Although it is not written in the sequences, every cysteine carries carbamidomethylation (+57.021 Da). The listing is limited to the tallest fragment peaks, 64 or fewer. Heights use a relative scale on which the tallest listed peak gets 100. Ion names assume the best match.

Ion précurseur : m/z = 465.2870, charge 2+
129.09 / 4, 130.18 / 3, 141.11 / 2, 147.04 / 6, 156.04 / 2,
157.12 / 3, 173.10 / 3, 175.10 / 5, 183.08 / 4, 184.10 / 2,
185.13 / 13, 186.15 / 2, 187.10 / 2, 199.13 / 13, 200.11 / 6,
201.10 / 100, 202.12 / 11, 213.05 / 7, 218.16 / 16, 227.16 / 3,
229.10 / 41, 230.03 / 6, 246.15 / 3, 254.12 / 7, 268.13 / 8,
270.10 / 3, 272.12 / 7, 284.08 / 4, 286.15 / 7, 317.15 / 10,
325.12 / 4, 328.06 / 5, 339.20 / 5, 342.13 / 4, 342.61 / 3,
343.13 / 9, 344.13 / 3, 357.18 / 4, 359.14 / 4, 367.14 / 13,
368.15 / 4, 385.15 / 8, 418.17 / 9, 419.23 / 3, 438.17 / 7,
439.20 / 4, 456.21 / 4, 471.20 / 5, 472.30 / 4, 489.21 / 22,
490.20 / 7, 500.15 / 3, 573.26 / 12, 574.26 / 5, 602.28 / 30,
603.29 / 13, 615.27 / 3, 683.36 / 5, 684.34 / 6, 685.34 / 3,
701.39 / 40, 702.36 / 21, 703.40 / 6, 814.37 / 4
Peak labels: y1 at 147.04, y2 at 218.16, y3 at 317.15, y4 at 418.17, y5 at 489.21, y6 at 602.28, y7 at 701.39, b2 at 229.10, b3 at 328.06, y1-H2O at 129.09, y5-H2O at 471.20, y7-H2O at 683.36, a2 at 201.10, y4 M+1 at 419.23, y5 M+1 at 490.20, y6 M+1 at 603.29, y7 M+1 at 702.36
Peptide matches:
- DLVIATVAK, probability 0.99
Formula: C42H76N10O13 | Error: +0.1 ppm | Source protein: Trigger factor (tig, Q118P4) | Organism: Trichodesmium erythraeum | Observed mass: 928.559 Da | Order not shown by the fragments: D1-L2

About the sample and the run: This sample is of Trichodesmium erythraeum IMS101 origin. Trichodesmium erythraeum IMS101 was grown under replete, iron-limited, phosphorus-limited and Fe/P co-limited conditions. Cell lines had been selected under 380 or 750 ppm CO2 for about 7 years. The study compares label-free proteomes across nutrient and CO2 treatments with three biological replicates each. The sample: strain: IMS101. Digestion enzyme: trypsin. Instrument = Orbitrap Fusion. Fragment tolerance: 0.5 m/z.